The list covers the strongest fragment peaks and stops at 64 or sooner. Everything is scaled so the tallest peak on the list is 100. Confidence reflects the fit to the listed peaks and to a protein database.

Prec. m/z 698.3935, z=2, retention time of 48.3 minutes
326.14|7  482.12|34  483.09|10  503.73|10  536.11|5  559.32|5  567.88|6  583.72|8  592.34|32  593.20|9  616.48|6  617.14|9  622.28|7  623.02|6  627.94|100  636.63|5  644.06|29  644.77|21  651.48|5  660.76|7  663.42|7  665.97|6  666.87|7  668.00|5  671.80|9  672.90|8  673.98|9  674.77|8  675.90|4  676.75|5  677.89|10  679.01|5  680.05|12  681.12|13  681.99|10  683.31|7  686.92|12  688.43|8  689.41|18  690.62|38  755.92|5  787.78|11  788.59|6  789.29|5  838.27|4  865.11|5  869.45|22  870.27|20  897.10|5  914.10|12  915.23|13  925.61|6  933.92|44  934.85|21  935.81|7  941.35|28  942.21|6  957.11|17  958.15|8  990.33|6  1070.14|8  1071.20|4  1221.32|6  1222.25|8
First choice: LVIISNNC(+57.02)PPLR 0.99
Modified residues: carbamidomethylation on C8
Formula: C61H106N18O17S
Monoisotopic mass: 1394.7704 Da
Precursor error: +1.5 ppm
Explained intensity: 22%
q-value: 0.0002
Measured neutral mass: 1394.772 Da
Order not fixed by the main ion series: L1-V2, S5-C8, P9-L11
Assignments:
b3+: 326.14
y4+: 482.12
y4+ isotope: 483.09
y10++: 592.34
b6-H2O+: 622.28
b6-NH3+: 623.02
p-H2O++: 689.41
b8-NH3+: 897.10
b8+: 914.10
y8+: 957.11
y8+ isotope: 958.15
y9+: 1070.14
y9+ isotope: 1071.20
b11+: 1221.32

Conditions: Peptides were produced with trypsin as the protease. Dissociation method: CID. Low-resolution MS/MS; allow 0.5 m/z on fragment masses.